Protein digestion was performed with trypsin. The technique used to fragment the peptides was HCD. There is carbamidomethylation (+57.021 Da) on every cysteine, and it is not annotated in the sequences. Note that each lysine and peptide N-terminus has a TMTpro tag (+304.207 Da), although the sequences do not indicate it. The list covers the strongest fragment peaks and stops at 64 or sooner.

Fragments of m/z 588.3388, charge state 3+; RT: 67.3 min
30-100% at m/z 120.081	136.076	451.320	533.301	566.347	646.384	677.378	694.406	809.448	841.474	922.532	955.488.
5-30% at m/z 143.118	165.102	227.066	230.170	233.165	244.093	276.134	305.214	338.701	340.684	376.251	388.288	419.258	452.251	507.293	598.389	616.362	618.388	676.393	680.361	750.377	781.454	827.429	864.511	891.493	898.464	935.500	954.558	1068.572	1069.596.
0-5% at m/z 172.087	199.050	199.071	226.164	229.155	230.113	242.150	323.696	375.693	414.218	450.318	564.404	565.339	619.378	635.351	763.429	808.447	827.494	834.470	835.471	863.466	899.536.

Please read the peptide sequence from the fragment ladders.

The precursor m/z of 588.3388 at charge 3+ translates to a neutral mass of 1761.995 Da.

y ladder, read from the C-terminal end, beginning with water plus a proton (19.018):
y1 451.320: +432.302 = K(+304.21)
y2 566.347: +115.027 = D
y3 694.406: +128.059 = Q
y4 841.474: +147.068 = F
y5 954.558: +113.084 = L/I
Between the last y ion and the whole peptide (MH+): 808.44 = a gap of unknown composition

The b ladder begins at 1.007 (a proton) and is read from the N-terminus:
b1 419.258: +418.251 = N with the terminal +304.21
b2 533.301: +114.043 = N
b3 646.384: +113.083 = L/I
b4 809.448: +163.064 = Y
b5 922.532: +113.084 = L/I
b6 1069.596: +147.064 = F
From: last b ion; to: whole peptide (MH+ - H2O); difference: 675.40 = a gap of unknown composition

Calculated mass 1761.991 Da; matched peptide NNLYIFQDK. The masses do not tell L from I, so that choice is not read from the ladders.

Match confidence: confident
Annotation:
451.32  y1
226.16  y1 2+
566.35  y2
694.41  y3
841.47  y4
954.56  y5
419.26  b1
533.30  b2
646.38  b3
809.45  b4
922.53  b5
1069.60  b6
676.39  y3-H2O
677.38  y3-NH3
338.70  y3-H2O 2+
618.39  a3
781.45  a4
244.09  int(QD)
276.13  int(FQ)
120.08  imm. F
136.08  imm. Y
305.21  cleaved tag